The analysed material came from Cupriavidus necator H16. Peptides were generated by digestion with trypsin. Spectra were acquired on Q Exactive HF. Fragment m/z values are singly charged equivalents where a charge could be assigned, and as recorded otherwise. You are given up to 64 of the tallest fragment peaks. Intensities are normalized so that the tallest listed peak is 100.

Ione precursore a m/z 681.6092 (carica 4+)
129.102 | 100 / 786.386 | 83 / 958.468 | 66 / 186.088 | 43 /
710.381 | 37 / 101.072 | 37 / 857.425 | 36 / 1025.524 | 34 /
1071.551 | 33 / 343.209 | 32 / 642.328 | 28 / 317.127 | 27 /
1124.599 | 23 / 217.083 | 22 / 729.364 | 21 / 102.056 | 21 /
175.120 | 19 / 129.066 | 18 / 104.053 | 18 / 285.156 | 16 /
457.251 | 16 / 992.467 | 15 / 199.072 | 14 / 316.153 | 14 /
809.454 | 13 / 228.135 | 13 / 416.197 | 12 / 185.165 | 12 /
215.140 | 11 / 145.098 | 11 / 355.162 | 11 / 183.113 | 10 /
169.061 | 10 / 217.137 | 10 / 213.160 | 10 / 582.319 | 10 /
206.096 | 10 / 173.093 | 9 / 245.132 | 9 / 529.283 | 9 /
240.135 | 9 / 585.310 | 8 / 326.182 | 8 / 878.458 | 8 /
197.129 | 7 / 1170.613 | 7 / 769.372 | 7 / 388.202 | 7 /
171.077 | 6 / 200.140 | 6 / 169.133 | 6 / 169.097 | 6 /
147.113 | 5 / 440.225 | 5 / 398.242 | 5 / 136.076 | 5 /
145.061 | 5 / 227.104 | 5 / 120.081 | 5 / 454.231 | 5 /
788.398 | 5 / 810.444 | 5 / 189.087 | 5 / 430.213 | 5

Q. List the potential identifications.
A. AGVKPEQVSEVIMGQVLTAGSGQNPAR (prob. 99%)

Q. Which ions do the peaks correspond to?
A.
101.072: a2
102.056: immonium E
104.053: immonium M
129.066: b2
145.061: internal GS
145.098: internal TA-CO
169.097: internal PA
173.093: internal TA
175.120: y1
185.165: internal VI-CO
186.088: internal GQ
189.087: internal SE-CO
197.129: internal LT-H2O
199.072: internal SE-H2O
200.140: a3
213.160: internal VI
215.140: internal LT
217.083: internal SE
217.137: internal IM-CO
227.104: internal PE
228.135: b3
245.132: internal IM
285.156: internal GQV
316.153: internal VSE
317.127: internal MGQ
326.182: y3-NH3
343.209: y3
355.162: internal PEQ
398.242: internal GQVL
416.197: internal MGQV
430.213: internal IMGQ
440.225: y4-NH3
454.231: internal PEQV
457.251: y4
582.319: b6
585.310: y5
642.328: y6
710.381: b7
729.364: y7
769.372: y8-NH3
786.386: y8
809.454: b8
857.425: y9
878.458: b9-H2O
958.468: y10
1025.524: b10
1071.551: y11
1124.599: b11
1170.613: y12

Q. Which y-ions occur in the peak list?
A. y1, y3, y4, y5, y6, y7, y8, y9, y10, y11 and y12.